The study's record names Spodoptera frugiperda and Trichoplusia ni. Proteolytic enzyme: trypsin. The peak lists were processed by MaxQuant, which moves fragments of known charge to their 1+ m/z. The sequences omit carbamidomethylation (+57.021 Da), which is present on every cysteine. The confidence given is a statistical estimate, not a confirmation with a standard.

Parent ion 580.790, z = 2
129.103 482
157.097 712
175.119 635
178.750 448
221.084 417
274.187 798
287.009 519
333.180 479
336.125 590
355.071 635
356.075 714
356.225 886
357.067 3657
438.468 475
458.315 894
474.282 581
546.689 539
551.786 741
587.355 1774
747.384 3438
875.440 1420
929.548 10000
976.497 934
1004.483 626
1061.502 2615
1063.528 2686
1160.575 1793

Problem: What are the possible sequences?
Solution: VGEQCEAIVR
Estimated probability: 99%
Also possible: none

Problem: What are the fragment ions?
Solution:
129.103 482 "a(2)"
157.097 712 "b(2)"
175.119 635 "y(1)"
178.750 448 "?"
221.084 417 "?"
274.187 798 "y(2)"
287.009 519 "?"
333.180 479 "?"
336.125 590 "?"
355.071 635 "?"
356.075 714 "?"
356.225 886 "?"
357.067 3657 "?"
438.468 475 "?"
458.315 894 "y(4)"
474.282 581 "?"
546.689 539 "?"
551.786 741 "?"
587.355 1774 "y(5)"
747.384 3438 "y(6)"
875.440 1420 "y(7)"
929.548 10000 "?"
976.497 934 "?"
1004.483 626 "y(8)"
1061.502 2615 "y(9)"
1063.528 2686 "?"
1160.575 1793 "parent"

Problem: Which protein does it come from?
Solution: Integrator complex subunit 7 (LOC118276279, A0A9R0EC36, Spodoptera frugiperda), residues 36 to 45; it is shared, with other genes numbering 2.